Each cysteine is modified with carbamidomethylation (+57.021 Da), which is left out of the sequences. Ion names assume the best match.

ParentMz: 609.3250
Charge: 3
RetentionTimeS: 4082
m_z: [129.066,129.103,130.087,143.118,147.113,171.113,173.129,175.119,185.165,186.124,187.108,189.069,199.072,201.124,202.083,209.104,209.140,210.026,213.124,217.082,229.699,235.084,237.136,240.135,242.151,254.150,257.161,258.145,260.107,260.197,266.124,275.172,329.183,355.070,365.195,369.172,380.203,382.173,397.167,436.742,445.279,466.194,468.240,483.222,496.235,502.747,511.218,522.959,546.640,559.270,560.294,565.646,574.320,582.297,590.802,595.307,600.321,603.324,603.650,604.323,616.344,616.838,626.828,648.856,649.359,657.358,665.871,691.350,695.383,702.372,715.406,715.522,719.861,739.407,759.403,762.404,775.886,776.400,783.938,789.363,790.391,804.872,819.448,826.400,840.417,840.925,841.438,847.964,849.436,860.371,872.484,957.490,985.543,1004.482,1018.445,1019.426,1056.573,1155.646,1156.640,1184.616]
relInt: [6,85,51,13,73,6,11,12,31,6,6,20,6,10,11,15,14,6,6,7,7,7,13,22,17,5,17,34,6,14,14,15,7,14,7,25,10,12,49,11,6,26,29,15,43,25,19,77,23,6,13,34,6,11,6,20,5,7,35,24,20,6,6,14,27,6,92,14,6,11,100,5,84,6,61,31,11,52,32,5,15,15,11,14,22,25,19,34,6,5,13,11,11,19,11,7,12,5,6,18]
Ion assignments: y1 147.11, y2 275.17, y4 445.28, y5 574.32, y7 790.39, y12++ 665.87, y13++ 715.41, y14++ 783.94, y14+++ 522.96, y15++ 819.45, y15+++ 546.64, y16++ 847.96, y16+++ 565.65, b2 189.07, b3 260.11, b4 397.17, b5 496.24, b6 595.31, b12++ 626.83, b13++ 691.35, b14++ 719.86, b15++ 776.40, y1-H2O 129.10, y1-NH3 130.09, y2-H2O 257.16, y2-NH3 258.15, y12-NH3++ 657.36, a4 369.17, a5 468.24, precursor-H2O+++ 603.32, precursor-NH3+++ 603.65, GA internal 129.07, GL-CO internal 143.12, GL internal 171.11, SE-H2O internal 199.07, AH internal 209.10, HV-CO internal 209.14, SE internal 217.08, HV internal 237.14, LQ internal 242.15, GAH internal 266.12, GAHV internal 365.20
First choice: MGAHVVLTARSEEGLQK
Certainty: very high, 99%
PTMs: none
Calculated mass: 1824.9516 Da
Mass error: +0.8 ppm
Backbone bonds with an ion: 12 of 16
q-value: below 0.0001
Source protein: 11-beta-hydroxysteroid dehydrogenase 1 (Hsd11b1, P50172)
Protein positions: 57-73
Organism: Mus musculus
Precursor neutral mass: 1824.953 Da

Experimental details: Material from Mus musculus was analysed. Conditions of this sample: material: primary hepatocytes; genotype: liver-specific Cluh knockout. Protease for the digest: trypsin. These are HCD spectra acquired on Q Exactive.